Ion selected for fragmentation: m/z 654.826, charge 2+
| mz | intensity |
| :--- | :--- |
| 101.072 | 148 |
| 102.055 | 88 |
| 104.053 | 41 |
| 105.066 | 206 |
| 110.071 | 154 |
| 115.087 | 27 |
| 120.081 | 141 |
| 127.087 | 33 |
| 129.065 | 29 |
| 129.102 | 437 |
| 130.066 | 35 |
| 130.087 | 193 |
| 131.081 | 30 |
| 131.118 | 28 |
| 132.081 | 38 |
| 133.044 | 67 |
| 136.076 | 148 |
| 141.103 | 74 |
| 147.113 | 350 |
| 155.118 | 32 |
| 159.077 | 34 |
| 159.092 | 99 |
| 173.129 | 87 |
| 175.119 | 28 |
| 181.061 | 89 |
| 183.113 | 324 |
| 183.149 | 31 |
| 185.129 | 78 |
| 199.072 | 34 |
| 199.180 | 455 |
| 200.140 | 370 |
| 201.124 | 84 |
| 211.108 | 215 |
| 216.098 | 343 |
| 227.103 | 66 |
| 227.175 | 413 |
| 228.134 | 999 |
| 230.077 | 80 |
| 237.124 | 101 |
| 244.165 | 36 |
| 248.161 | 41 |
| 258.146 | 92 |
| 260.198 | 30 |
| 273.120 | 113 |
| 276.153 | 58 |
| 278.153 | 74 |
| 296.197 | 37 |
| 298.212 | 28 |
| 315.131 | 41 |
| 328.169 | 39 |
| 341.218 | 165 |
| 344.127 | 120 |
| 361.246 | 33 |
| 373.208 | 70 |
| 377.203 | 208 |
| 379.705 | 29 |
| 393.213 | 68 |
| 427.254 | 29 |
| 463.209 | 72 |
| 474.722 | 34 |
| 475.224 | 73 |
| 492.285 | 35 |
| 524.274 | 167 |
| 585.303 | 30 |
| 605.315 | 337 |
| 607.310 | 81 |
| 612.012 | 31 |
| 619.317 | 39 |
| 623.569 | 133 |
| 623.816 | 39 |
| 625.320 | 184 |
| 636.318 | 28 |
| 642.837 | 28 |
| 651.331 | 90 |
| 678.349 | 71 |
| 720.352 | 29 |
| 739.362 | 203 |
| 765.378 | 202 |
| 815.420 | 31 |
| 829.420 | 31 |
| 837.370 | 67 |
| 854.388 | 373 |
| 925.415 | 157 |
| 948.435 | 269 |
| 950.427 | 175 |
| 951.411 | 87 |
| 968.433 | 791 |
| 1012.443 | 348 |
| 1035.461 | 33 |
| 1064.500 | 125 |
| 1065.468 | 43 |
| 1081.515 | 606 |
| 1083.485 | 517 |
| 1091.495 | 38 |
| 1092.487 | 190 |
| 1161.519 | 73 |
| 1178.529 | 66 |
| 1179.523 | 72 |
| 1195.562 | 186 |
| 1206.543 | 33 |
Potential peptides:
- INLNDNTFTEK, 99%
Mods: none
Share of listed intensity explained: 47%
Protein match: Ran GTPase-activating protein 1 (RANGAP1, P46060)
Protein positions: 241-251
Organism: Homo sapiens
Precursor neutral mass: 1307.637 Da
Annotation: 228.134 (b(2)), 968.433 (y(8)), 1081.515 (y(9)), 129.102 (y(1)-H2O), 854.388 (y(7)), 200.140 (a(2)), 147.113 (y(1)), 211.108 (b(2)-NH3), 377.203 (y(3)), 739.362 (y(6)), 130.087 (y(1)-NH3), 1195.562 (y(10)), 625.320 (y(5)), 950.427 (y(8)-H2O), 524.274 (y(4)), 341.218 (b(3)), 120.081 (imm F), 258.146 (y(2)-H2O), 102.055 (imm E), 951.411 (y(8)-NH3), 607.310 (y(5)-H2O), 230.077 (internal ND), 1179.523 (y(10)-NH3 iso1), 837.370 (y(7)-NH3), 1178.529 (y(10)-NH3), 276.153 (y(2))
Apparently also in the isolation window: SQGSPMDPMVMK (2+, m/z 654.30): 216.098 (b(2)), 273.120 (b(3)), 278.153 (y(2)), 605.315 (y(5)), 948.435 (y(8)), 1035.461 (y(9)), 1092.487 (y(10))

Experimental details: The sample originates from Homo sapiens. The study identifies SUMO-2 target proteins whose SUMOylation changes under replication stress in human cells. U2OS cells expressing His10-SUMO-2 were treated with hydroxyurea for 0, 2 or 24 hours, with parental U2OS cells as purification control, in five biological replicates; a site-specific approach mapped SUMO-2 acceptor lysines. Recorded for this sample: strain: U2OS; treatment: untreated; time: 0 h; extract: His10-SUMO-2 conjugate purification (denaturing). Fragmented by HCD.